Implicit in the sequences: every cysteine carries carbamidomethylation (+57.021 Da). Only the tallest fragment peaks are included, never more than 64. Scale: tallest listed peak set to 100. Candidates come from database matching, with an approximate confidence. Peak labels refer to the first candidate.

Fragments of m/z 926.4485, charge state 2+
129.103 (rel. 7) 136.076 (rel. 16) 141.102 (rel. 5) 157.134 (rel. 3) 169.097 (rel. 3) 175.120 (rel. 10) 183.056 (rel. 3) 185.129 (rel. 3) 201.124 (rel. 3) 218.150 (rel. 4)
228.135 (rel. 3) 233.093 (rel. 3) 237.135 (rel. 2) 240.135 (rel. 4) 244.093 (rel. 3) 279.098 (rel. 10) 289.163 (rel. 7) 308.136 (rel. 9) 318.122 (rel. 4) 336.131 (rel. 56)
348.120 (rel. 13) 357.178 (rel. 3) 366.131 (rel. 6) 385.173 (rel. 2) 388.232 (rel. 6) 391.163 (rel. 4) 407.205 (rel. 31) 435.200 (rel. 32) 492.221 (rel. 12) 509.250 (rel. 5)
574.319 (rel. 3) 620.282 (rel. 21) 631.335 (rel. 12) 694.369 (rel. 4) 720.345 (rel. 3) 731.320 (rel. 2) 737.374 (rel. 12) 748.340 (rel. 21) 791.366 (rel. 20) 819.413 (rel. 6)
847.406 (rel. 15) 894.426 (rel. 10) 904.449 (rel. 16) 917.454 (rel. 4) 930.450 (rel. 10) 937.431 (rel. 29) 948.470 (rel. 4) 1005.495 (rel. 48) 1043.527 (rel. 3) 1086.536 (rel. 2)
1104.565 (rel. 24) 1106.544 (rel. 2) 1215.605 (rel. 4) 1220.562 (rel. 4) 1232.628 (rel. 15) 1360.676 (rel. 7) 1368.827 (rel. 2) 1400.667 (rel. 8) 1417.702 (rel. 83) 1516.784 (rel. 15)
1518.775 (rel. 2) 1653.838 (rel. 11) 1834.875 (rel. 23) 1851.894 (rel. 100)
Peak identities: y1 = 175.120, y2 = 289.163, y3 = 388.232, y4 = 574.319, y5 = 631.335, y6 = 791.366, y7 = 904.449, y8 = 1005.495, y9 = 1104.565, y10 = 1232.628, y11 = 1360.676, y12 = 1417.702, y13 = 1516.784, y14 = 1653.838, b3 = 336.131, b4 = 435.200, b5 = 492.221, b6 = 620.282, b7 = 748.340, b8 = 847.406, y10-NH3 = 1215.605, y12-NH3 = 1400.667, b3-H2O = 318.122, b7-NH3 = 731.320, b9-H2O = 930.450, b10-H2O = 1043.527, a3 = 308.136, a4 = 407.205, a7 = 720.345, a8 = 819.413, precursor-H2O^2+ = 917.454, precursor = 1851.894, internal VT = 201.124, internal QV = 228.135, internal HV = 237.135
Possible sequences:
* [Gln->pyro-Glu]-QSHVGQQVTLCGWVNR	very high
Modified residues: cyclisation to pyroglutamate on the N-terminus
Monoisotopic mass: 1850.8846 Da
Precursor error: -1.2 ppm
Intensity explained: 77%
Backbone bonds with an ion: 14 of 15
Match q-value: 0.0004
Order not shown by the fragments: Q1-S2

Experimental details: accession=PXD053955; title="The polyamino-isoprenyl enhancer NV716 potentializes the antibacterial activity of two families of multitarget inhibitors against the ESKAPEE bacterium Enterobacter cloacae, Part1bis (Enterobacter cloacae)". Source organism: Enterobacter cloacae. Sample conditions: strain: ATCC 23355; material: cell lysate; extract: streptavidin enrichment of click-labelled proteins. Protein cleavage by trypsin. Spectrometer: Q Exactive Plus. Charge deconvolution was applied to those fragments whose charge was readable.